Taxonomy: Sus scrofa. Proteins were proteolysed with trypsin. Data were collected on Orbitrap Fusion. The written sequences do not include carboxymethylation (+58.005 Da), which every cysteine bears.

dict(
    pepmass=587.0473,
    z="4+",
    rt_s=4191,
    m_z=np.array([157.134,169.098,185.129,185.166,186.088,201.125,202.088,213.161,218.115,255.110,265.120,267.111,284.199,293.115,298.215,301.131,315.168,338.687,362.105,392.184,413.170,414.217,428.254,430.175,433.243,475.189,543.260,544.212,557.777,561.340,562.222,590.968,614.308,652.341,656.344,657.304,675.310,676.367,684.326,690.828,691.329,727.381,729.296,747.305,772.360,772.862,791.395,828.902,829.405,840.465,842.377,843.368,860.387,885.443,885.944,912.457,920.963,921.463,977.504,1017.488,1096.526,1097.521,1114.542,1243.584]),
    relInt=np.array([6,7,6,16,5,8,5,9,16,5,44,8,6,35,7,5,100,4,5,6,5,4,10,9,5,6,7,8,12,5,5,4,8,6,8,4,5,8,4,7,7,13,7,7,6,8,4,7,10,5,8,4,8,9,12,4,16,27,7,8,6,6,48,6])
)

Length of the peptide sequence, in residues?
A total of 20 residues.

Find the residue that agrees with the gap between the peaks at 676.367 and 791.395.
They sit 115.028 apart, and that matches aspartate (D) (residue mass 115.027).

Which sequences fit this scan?
1. YEVLALLYHEPPEDDKASQK (high, 99%)

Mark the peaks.
internal DKA at 315.168 | y10 at 1114.542 | a2 at 265.120 | b2 at 293.115 | y16²⁺+i at 921.463 | y16²⁺ at 920.963 | y15²⁺+i at 885.944 | y10²⁺ at 557.777 | y14²⁺+i at 829.405 | y15²⁺ at 885.443 | internal YHE at 430.175 | y16³⁺ at 614.308 | y13²⁺+i at 772.862 | y6 at 676.367 | y9 at 1017.488 | y17²⁺ at 977.504 | internal LYHE at 543.260 | internal LAL at 298.215 | y14²⁺ at 828.902 | y12²⁺+i at 691.329 | y12²⁺ at 690.828 | y10-NH3 at 1097.521 | y13²⁺ at 772.360 | b3 at 392.184 | internal VLA at 284.199 | y10-H2O at 1096.526 | y11 at 1243.584 | y4 at 433.243 | y5 at 561.340 | y7 at 791.395 | y6²⁺ at 338.687 | y16-NH3²⁺ at 912.457 | internal LYH at 414.217

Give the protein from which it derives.
Calsequestrin (CASQ1, A0A8D0QQ55), residues 64 to 83.

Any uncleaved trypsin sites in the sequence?
Number missed: 1, directly after K16.

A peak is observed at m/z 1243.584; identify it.
m/z 1243.584 is identified as y11, representing the last 11 residues (EPPEDDKASQK), charge 1+.

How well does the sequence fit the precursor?
m/z (calc) = 587.0469; error = +0.6 ppm.